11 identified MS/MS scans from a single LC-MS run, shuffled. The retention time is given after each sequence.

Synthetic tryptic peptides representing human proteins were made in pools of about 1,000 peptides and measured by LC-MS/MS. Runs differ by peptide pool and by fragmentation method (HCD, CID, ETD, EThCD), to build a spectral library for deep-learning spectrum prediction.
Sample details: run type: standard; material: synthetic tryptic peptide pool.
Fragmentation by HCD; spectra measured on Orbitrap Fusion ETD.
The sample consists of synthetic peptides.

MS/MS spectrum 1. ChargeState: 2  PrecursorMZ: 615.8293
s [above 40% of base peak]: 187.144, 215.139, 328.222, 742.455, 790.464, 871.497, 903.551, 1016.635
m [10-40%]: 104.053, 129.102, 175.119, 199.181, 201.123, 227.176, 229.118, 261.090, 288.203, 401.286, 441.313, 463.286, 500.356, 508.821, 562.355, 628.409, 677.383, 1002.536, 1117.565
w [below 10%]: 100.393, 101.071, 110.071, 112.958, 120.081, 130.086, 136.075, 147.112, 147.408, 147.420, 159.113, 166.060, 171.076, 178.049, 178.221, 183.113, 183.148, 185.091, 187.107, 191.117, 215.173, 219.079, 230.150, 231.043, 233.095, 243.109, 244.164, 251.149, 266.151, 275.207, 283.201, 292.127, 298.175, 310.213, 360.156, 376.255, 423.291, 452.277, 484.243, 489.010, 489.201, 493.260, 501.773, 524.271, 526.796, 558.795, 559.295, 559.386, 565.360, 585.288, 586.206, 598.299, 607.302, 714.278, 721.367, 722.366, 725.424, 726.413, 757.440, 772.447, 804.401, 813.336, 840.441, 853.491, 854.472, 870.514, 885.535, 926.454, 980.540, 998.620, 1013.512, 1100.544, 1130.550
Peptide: LDMENQVLLR, probability 0.99
Labelled peaks: {"immonium Q": 101.07, "immonium M": 104.05, "y1": 175.12, "a2": 201.12, "b2": 229.12, "y2": 288.20, "b3": 360.16, "y3": 401.29, "b4": 489.20, "y8-NH3 2+": 493.26, "y4": 500.36, "y8 2+": 501.77, "y5": 628.41, "b6-NH3": 714.28, "y6-NH3": 725.42, "y6": 742.46, "b7-NH3": 813.34, "y7-H2O": 853.49, "y7-NH3": 854.47, "y7": 871.50, "y8": 1002.54, "y9-NH3": 1100.54, "y9": 1117.57}
Retention time: 37.6 min

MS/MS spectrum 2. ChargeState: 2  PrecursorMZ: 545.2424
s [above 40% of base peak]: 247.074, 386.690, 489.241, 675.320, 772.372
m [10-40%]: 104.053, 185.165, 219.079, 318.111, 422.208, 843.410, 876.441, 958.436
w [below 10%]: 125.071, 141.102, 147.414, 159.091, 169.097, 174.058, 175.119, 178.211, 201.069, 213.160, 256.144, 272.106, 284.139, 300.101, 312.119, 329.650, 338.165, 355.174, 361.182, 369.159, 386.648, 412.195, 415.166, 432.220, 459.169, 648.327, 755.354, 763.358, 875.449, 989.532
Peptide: MDAPWGAGER, probability 0.99
Labelled peaks: {"immonium M": 104.05, "AP-CO internal": 141.10, "immonium W": 159.09, "AP internal": 169.10, "y1": 175.12, "a2": 219.08, "b2": 247.07, "PW-CO internal": 256.14, "PW internal": 284.14, "b3-H2O": 300.10, "b3": 318.11, "y6-NH3 2+": 329.65, "y6 2+": 338.17, "APW internal": 355.17, "y3": 361.18, "y7 2+": 386.69, "APWG internal": 412.20, "b4": 415.17, "y8 2+": 422.21, "y4": 432.22, "y5": 489.24, "y6": 675.32, "y7": 772.37, "y8": 843.41, "y9": 958.44}
Retention time: 29.1 min

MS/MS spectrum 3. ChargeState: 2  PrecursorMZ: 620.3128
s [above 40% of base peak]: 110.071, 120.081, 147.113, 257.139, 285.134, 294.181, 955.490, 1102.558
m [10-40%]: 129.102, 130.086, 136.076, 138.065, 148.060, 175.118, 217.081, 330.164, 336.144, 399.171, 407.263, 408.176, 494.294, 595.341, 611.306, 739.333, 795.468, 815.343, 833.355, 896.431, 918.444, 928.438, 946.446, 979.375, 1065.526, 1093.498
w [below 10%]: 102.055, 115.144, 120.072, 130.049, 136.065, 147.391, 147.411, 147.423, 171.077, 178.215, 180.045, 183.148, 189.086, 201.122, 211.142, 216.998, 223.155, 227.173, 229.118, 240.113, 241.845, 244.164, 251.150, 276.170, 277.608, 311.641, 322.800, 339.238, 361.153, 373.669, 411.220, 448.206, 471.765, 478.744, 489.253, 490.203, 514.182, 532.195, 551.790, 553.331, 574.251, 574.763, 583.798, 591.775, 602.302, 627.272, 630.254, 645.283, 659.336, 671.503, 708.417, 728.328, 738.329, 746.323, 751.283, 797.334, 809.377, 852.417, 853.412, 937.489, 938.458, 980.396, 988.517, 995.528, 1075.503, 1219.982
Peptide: HFC[+57.0215]SITSLFK, probability 0.99
Labelled peaks: {"immonium H": 110.07, "immonium F": 120.08, "y1-H2O": 129.10, "y1-NH3": 130.09, "y1": 147.11, "TS-H2O internal": 171.08, "TS internal": 189.09, "SI internal": 201.12, "a2": 257.14, "y2-H2O": 276.17, "b2": 285.13, "y2": 294.18, "C[+57.0215]SI internal": 361.15, "b6 2+": 373.67, "y3": 407.26, "b7-H2O 2+": 408.18, "y4": 494.29, "b4-H2O": 514.18, "b4": 532.20, "y9 2+": 551.79, "y5": 595.34, "precursor-H2O 2+": 611.31, "b5-H2O": 627.27, "b5": 645.28, "y6": 708.42, "b6-H2O": 728.33, "b6": 746.32, "y7": 795.47, "b7-H2O": 815.34, "b7": 833.36, "a8": 918.44, "b8-H2O": 928.44, "y8-H2O": 937.49, "y8-NH3": 938.46, "b8": 946.45, "y8": 955.49, "a9": 1065.53, "b9-H2O": 1075.50, "b9": 1093.50, "y9": 1102.56}
Retention time: 39.5 min

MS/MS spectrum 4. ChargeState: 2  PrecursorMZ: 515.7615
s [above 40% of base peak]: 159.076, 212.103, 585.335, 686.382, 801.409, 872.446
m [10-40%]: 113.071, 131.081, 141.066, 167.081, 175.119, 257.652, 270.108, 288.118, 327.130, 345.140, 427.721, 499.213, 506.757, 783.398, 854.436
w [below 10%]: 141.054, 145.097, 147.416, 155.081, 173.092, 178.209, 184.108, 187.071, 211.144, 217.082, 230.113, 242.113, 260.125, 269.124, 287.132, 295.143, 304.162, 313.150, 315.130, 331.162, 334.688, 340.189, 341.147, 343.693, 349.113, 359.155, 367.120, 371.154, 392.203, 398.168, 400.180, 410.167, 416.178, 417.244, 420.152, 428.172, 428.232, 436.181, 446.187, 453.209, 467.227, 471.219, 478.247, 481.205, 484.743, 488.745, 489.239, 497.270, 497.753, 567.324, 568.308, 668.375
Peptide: GTADTAPLER, probability 0.99
Labelled peaks: {"a2": 131.08, "b2-H2O": 141.07, "TA-CO internal": 145.10, "TA-H2O internal": 155.08, "b2": 159.08, "TA internal": 173.09, "y1": 175.12, "AD internal": 187.07, "PL internal": 211.14, "b3-H2O": 212.10, "DT internal": 217.08, "b3": 230.11, "TAD-H2O internal": 270.11, "y2-NH3": 287.13, "TAD internal": 288.12, "y2": 304.16, "b4-H2O": 327.13, "y6-H2O 2+": 334.69, "PLE internal": 340.19, "y6 2+": 343.69, "b4": 345.14, "ADTA internal": 359.16, "y7-H2O 2+": 392.20, "y3": 417.24, "y8-H2O 2+": 427.72, "b5-H2O": 428.17, "b5": 446.19, "y9-H2O 2+": 478.25, "y4-NH3": 497.27, "b6-H2O": 499.21, "precursor-H2O 2+": 506.76, "y5-H2O": 567.32, "y5-NH3": 568.31, "y5": 585.34, "y6-H2O": 668.38, "y6": 686.38, "y7-H2O": 783.40, "y7": 801.41, "y8-H2O": 854.44, "y8": 872.45}
Retention time: 18.7 min

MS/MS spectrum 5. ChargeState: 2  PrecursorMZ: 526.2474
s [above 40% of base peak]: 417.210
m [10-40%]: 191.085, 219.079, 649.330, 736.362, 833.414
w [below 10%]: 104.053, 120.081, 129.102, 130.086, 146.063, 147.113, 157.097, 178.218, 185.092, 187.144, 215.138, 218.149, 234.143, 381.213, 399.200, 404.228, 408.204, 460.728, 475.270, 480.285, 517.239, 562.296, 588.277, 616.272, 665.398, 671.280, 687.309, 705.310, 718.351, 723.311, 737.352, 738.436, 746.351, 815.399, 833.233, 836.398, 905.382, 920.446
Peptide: MSPSSSAWAK, probability 0.99
Labelled peaks: {"immonium M": 104.05, "y1-H2O": 129.10, "y1-NH3": 130.09, "y1": 147.11, "SP-CO internal": 157.10, "SP internal": 185.09, "a2": 191.09, "y2": 218.15, "b2": 219.08, "y3": 404.23, "y8-H2O 2+": 408.20, "y8 2+": 417.21, "y9 2+": 460.73, "y4": 475.27, "precursor-H2O 2+": 517.24, "y5": 562.30, "PSSSAW internal": 616.27, "y6": 649.33, "y7-H2O": 718.35, "y7": 736.36, "y8-H2O": 815.40, "y8": 833.41, "b9": 905.38, "y9": 920.45}
Retention time: 22.1 min

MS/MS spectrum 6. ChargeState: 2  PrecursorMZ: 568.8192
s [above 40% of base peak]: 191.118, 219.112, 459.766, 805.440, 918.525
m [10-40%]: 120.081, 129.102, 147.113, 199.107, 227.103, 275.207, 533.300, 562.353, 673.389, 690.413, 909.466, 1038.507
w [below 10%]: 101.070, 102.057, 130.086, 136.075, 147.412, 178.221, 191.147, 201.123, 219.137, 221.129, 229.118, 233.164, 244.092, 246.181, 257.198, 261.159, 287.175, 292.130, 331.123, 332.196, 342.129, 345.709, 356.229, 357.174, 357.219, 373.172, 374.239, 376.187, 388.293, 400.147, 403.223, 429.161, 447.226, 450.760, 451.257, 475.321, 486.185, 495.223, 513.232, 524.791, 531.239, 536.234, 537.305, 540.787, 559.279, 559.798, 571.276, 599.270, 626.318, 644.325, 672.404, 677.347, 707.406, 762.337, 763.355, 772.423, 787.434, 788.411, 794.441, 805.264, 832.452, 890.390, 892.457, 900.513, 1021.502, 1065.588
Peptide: AFIDQSSLKK, probability 0.99
Labelled peaks: {"immonium Q": 101.07, "immonium F": 120.08, "y1-H2O": 129.10, "y1-NH3": 130.09, "y1": 147.11, "a2": 191.12, "SL internal": 201.12, "b2": 219.11, "ID internal": 229.12, "FI-CO internal": 233.16, "DQ internal": 244.09, "y2-H2O": 257.20, "FI internal": 261.16, "y2": 275.21, "DQS internal": 331.12, "b3": 332.20, "y6 2+": 345.71, "IDQ internal": 357.17, "FID internal": 376.19, "y3": 388.29, "y7 2+": 403.22, "b4": 447.23, "y8-H2O 2+": 450.76, "y8-NH3 2+": 451.26, "y8 2+": 459.77, "y4": 475.32, "y9-NH3 2+": 524.79, "y9 2+": 533.30, "y5": 562.35, "y6-H2O": 672.40, "y6-NH3": 673.39, "y6": 690.41, "y7-H2O": 787.43, "y7-NH3": 788.41, "y7": 805.44, "y8-H2O": 900.51, "y8": 918.53, "y9": 1065.59}
Retention time: 23.4 min

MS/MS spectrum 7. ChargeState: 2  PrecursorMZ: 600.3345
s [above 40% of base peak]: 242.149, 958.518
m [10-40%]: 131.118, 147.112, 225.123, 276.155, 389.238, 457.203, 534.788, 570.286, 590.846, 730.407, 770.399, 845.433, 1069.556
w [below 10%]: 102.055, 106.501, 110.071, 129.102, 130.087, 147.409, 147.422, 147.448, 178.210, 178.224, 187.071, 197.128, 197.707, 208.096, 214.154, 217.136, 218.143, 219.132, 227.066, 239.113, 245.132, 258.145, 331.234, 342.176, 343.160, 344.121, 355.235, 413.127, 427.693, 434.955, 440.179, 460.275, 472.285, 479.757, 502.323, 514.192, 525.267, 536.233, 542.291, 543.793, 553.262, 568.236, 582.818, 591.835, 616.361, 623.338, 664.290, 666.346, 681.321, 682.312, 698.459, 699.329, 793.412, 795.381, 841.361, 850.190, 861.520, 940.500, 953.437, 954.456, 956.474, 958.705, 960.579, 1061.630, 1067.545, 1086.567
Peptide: LQLDNNIIEK, probability 0.99
Labelled peaks: {"immonium E": 102.06, "y1-H2O": 129.10, "y1-NH3": 130.09, "y1": 147.11, "a2": 214.15, "b2-NH3": 225.12, "b2": 242.15, "y2-H2O": 258.15, "y2": 276.16, "NNI internal": 342.18, "LDN internal": 343.16, "DNN internal": 344.12, "b3": 355.24, "y3": 389.24, "LDNN internal": 457.20, "y8 2+": 479.76, "y4": 502.32, "y9-H2O 2+": 534.79, "y9 2+": 543.79, "y5": 616.36, "b6-NH3": 681.32, "b6-NH3 13C": 682.31, "y6": 730.41, "b7-H2O": 793.41, "y7": 845.43, "y8-H2O": 940.50, "y8": 958.52, "y9-NH3": 1069.56, "y9": 1086.57}
Likely also present: HTVYLLVTPR, charge 2, m/z 599.85; its peaks: b2 239.11, y4 472.29, y6 698.46, y7 861.52, y8 960.58, y9 1061.63
Retention time: 33.3 min

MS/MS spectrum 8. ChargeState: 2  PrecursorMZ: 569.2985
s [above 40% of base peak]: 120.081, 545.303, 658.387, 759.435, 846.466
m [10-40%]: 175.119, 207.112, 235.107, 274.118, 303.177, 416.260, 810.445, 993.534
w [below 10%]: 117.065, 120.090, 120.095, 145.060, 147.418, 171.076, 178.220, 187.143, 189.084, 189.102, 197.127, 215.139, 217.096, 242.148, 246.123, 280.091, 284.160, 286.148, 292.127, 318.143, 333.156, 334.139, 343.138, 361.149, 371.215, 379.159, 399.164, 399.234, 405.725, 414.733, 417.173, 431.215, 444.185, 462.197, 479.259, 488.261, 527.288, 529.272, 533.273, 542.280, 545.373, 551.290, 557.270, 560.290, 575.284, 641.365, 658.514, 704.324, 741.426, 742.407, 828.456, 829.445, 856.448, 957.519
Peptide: GSFSTLEIQR, probability 0.99
Labelled peaks: {"a2": 117.07, "immonium F": 120.08, "b2": 145.06, "ST-H2O internal": 171.08, "y1": 175.12, "TL-CO internal": 187.14, "ST internal": 189.08, "TL-H2O internal": 197.13, "SF-CO internal": 207.11, "TL internal": 215.14, "SF-H2O internal": 217.10, "SF internal": 235.11, "IQ internal": 242.15, "b3-H2O": 274.12, "y2-NH3": 286.15, "b3": 292.13, "y2": 303.18, "b4-H2O": 361.15, "y6-H2O 2+": 371.22, "b4": 379.16, "y3-NH3": 399.23, "y7-H2O 2+": 414.73, "y3": 416.26, "STLE internal": 431.22, "b5-H2O": 462.20, "y8-H2O 2+": 488.26, "y4-H2O": 527.29, "y4": 545.30, "precursor-H2O 2+": 560.29, "b6-H2O": 575.28, "y5-NH3": 641.37, "y5": 658.39, "b7-H2O": 704.32, "y6-H2O": 741.43, "y6-NH3": 742.41, "y6": 759.44, "y7-H2O": 828.46, "y7-NH3": 829.45, "y7": 846.47, "y8": 993.53}
Retention time: 32.0 min

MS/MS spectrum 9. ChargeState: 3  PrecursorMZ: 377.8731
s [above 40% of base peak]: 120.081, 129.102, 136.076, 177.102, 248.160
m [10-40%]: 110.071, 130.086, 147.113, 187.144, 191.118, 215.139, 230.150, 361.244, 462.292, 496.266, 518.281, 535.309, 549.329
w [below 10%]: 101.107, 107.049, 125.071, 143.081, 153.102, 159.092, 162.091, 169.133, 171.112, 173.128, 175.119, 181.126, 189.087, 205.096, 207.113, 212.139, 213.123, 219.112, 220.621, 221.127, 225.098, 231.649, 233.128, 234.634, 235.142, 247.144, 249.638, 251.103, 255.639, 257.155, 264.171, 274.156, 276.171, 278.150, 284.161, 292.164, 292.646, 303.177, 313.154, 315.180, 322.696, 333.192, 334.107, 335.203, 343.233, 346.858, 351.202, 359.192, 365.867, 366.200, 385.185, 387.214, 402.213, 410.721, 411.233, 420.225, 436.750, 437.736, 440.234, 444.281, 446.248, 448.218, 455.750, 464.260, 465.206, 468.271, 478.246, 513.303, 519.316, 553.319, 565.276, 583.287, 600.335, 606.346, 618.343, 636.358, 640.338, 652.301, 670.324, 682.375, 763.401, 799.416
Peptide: GFKYSSTLTK, probability 0.99
Labelled peaks: {"immonium K": 101.11, "immonium F": 120.08, "y1-H2O": 129.10, "y1-NH3": 130.09, "immonium Y": 136.08, "y1": 147.11, "a2": 177.10, "y3 2+": 181.13, "TL-CO internal": 187.14, "ST internal": 189.09, "b2": 205.10, "TL internal": 215.14, "y2-H2O": 230.15, "y4 2+": 231.65, "y2": 248.16, "YS internal": 251.10, "KY-CO internal": 264.17, "FK internal": 276.17, "KY internal": 292.16, "b3-H2O": 315.18, "b3": 333.19, "y3-H2O": 343.23, "y3": 361.24, "y4-H2O": 444.28, "y8-NH3 2+": 455.75, "y4": 462.29, "y8 2+": 464.26, "b4-H2O": 478.25, "y5": 549.33, "b5-H2O": 565.28, "b5": 583.29, "y6-H2O": 618.34, "y6": 636.36, "b6": 670.32, "y7": 799.42}
Retention time: 22.1 min

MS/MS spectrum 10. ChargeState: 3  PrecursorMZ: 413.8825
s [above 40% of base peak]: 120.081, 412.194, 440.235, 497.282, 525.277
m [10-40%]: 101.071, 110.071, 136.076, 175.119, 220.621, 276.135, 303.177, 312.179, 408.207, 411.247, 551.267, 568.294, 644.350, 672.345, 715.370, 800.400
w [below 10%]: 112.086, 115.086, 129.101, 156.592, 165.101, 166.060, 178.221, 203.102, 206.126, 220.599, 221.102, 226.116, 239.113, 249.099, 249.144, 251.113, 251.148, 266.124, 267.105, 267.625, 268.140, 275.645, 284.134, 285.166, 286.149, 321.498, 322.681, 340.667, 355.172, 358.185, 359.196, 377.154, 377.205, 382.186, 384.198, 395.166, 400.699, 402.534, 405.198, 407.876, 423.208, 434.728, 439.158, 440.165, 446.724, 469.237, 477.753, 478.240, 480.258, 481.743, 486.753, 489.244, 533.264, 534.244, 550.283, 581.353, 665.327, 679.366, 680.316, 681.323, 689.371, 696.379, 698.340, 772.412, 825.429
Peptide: [-17.0265]-QRSGLFQHQR, probability 0.99
Labelled peaks: {"immonium Q": 101.07, "immonium H": 110.07, "immonium R-NH3": 112.09, "immonium F": 120.08, "y1": 175.12, "y3 2+": 220.62, "b2-NH3": 251.11, "QH internal": 266.12, "b2": 268.14, "y4-NH3 2+": 276.14, "y2-H2O": 285.17, "y2-NH3": 286.15, "y2": 303.18, "b3": 355.17, "y5 2+": 358.19, "a4": 384.20, "b4-NH3": 395.17, "precursor-H2O 3+": 407.88, "precursor-NH3 3+": 408.21, "b4": 412.19, "y3-NH3": 423.21, "y7-NH3 2+": 434.73, "y3": 440.24, "b8 2+": 469.24, "y8-H2O 2+": 477.75, "y8-NH3 2+": 478.24, "y8 2+": 486.75, "a5": 497.28, "b5": 525.28, "b9 2+": 533.26, "y4-H2O": 550.28, "y4-NH3": 551.27, "y4": 568.29, "a6": 644.35, "b6": 672.35, "y5-NH3": 698.34, "y5": 715.37, "a7": 772.41, "b7": 800.40}
Retention time: 19.0 min

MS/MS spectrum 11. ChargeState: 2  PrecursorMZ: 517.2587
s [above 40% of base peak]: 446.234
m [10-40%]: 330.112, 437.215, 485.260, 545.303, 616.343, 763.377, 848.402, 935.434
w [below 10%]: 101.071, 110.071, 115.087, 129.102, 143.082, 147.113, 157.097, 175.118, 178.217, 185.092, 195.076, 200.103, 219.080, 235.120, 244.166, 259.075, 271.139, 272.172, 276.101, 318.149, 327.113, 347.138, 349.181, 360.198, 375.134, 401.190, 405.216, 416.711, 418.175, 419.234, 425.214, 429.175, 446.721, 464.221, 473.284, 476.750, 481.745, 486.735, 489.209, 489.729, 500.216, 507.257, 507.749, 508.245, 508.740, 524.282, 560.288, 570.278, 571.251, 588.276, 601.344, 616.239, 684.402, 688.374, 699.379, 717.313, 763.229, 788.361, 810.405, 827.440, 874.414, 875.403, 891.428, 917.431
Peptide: AAQM[+15.9949]AVPSSR, probability 0.99
Labelled peaks: {"immonium Q": 101.07, "a2": 115.09, "b2": 143.08, "PS-CO internal": 157.10, "y1": 175.12, "PS internal": 185.09, "AQ internal": 200.10, "M[+15.9949]A internal": 219.08, "b3": 271.14, "QM[+15.9949] internal": 276.10, "M[+15.9949]AV internal": 318.15, "AQM[+15.9949] internal": 347.14, "y3": 349.18, "b4": 418.18, "b5-CH4SO": 425.21, "y8-H2O 2+": 437.22, "y4": 446.23, "y9 2+": 481.75, "precursor-CH4SO 2+": 485.26, "b5": 489.21, "precursor-H2O 2+": 508.25, "precursor-NH3 2+": 508.74, "b6-CH4SO": 524.28, "y5": 545.30, "a6": 560.29, "b6-H2O": 570.28, "b6-NH3": 571.25, "b6": 588.28, "y6": 616.34, "y7-CH4SO": 699.38, "y7": 763.38, "y8-CH4SO": 827.44, "y8-NH3": 874.41, "y8-NH3 13C": 875.40, "y8": 891.43}
Retention time: 13.4 min